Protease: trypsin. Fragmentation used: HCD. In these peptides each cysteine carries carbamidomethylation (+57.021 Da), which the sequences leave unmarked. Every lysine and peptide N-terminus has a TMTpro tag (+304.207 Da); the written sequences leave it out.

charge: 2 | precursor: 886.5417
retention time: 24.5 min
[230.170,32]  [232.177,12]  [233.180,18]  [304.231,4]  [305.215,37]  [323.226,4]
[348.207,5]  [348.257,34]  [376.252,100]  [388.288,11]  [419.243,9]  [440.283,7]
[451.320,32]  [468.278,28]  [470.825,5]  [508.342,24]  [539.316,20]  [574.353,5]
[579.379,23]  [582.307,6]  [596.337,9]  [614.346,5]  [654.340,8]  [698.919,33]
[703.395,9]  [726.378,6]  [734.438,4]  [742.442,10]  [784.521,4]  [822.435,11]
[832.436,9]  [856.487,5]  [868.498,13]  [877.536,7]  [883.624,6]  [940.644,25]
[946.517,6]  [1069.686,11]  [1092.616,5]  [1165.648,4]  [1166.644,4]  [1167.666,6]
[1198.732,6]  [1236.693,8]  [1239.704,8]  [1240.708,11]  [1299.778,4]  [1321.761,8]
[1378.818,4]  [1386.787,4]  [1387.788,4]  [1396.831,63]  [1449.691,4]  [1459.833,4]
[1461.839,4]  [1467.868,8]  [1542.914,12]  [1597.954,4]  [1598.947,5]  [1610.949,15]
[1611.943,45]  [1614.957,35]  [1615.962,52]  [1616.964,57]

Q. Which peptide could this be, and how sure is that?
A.
1) APTEEGKK, near certain

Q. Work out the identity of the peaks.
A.
- 305.215: cleaved tag
- 348.257: a1
- 376.252: b1
- 451.320: y1
- 574.353: b3
- 698.919: y7^2
- 703.395: b4
- 832.436: b5
- 877.536: prec-H2O^2
- 883.624: y2
- 940.644: y3
- 946.517: int PTEEGK
- 1069.686: y4
- 1198.732: y5
- 1299.778: y6
- 1321.761: b7
- 1378.818: y7-H2O
- 1396.831: y7

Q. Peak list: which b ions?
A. b1, b3, b4, b5 and b7.